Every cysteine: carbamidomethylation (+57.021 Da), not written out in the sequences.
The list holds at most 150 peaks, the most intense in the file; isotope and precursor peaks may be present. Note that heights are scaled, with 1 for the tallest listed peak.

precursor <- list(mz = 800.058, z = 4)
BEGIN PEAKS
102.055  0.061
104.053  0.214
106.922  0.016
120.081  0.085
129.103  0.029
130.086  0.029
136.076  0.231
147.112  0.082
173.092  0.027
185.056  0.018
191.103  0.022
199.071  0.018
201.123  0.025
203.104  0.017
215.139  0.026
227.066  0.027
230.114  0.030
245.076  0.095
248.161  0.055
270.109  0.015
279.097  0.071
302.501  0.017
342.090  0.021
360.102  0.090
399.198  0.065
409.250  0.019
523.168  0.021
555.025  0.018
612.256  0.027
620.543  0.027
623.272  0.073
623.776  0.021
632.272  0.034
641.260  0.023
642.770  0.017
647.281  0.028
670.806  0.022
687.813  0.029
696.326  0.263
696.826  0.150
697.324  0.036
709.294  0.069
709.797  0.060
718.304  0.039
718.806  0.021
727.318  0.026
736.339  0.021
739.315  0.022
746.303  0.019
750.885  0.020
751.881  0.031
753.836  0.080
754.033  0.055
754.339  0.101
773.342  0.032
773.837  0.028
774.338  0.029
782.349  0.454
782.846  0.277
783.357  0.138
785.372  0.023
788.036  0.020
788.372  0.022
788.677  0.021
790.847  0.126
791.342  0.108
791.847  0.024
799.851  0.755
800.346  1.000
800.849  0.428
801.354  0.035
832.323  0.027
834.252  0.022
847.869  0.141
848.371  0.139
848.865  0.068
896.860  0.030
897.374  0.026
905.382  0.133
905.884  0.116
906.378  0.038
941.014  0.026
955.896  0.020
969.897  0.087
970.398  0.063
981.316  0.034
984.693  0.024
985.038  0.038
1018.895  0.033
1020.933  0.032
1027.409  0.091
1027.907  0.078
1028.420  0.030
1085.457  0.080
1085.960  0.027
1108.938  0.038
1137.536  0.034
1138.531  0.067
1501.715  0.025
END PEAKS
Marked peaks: y15 2+ = 782.349, y15 2+ iso1 = 782.846, y13 2+ = 696.326, Imm-Y = 136.076, Imm-M = 104.053, y13 2+ iso1 = 696.826, y16 2+ = 847.869, y16 2+ iso1 = 848.371, y17 2+ = 905.382, y17 2+ iso1 = 905.884, y14 2+ iso1 = 754.339, int(DE) = 245.076, y19 2+ = 1027.409, int(DDE) = 360.102, y18 2+ = 969.897, Imm-F = 120.081, y1 = 147.112, y14 2+ = 753.836, y19 2+ iso1 = 1027.907, int(YD) = 279.097, y16 2+ iso2 = 848.865, y3 = 399.198, y18 2+ iso1 = 970.398, Imm-E = 102.055, y20 2+ = 1108.938, y17 2+ iso2 = 906.378, y13 2+ iso2 = 697.324, b9 = 981.316, y19-NH3 2+ = 1018.895, y15-H2O 2+ = 773.342, y17-NH3 2+ = 896.860, y15-H2O 2+ iso2 = 774.338, y1-H2O = 129.103, y1-NH3 = 130.086, y13-NH3 2+ = 687.813, y15-H2O 2+ iso1 = 773.837, int(DE-H2O) = 227.066, y26 3+ = 984.693, b8 = 834.252, int(YDED) = 523.168, int(DDE-H2O) = 342.090
Best candidate: GGMNDDEDFYDEDMGDGGGGSYRSRDHDK
Confidence: 0.90
Mods: none
Chemical formula: C127H181N39O55S2
Cleavages seen: 12 of 28
Species: Homo sapiens
Neutral mass: 3196.203 Da
Order not shown by the fragments: G1-M3, N4-D8, G17-D26, H27-D28

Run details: The sample comes from Homo sapiens. Recorded for this sample: material: colorectal tissue, microdissected cells (FFPE); clinical group: cancer. Digestion of the proteins employed trypsin. Spectra were acquired by HCD fragmentation.